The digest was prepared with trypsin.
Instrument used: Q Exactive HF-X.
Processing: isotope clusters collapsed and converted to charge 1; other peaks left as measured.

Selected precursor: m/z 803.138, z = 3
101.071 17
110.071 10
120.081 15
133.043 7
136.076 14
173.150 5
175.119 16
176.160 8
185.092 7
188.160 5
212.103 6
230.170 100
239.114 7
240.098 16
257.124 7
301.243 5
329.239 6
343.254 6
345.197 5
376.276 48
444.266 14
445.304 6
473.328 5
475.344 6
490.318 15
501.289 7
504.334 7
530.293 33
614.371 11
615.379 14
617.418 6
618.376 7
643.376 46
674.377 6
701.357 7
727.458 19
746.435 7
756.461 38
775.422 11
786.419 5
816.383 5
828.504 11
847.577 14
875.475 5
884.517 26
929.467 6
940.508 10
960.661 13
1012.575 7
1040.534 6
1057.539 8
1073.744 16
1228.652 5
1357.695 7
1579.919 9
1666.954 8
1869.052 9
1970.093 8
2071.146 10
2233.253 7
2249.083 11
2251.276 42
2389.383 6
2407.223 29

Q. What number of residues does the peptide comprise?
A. Residues: 15.

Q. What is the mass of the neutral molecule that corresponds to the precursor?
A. Take the m/z, subtract 1.00728, multiply what remains by 3, and you get 2406.392 Da.

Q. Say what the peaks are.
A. 376.276 = y1, 847.577 = y3, 960.661 = y4, 1073.744 = y5, 1579.919 = y9, 329.239 = b1, 444.266 = b2, 501.289 = b3, 614.371 = b4, 727.458 = b5, 828.504 = b6, 301.243 = a1, 133.043 = C(cam) immonium, 230.170 = intact tag

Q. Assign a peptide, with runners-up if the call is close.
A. [TMT6plex]-VDGLLTC[Carbamidomethyl]C[Carbamidomethyl]SVLINK[TMT6plex]K[TMT6plex]
Probability: 0.98

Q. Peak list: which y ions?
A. y1, y3, y4, y5 and y9.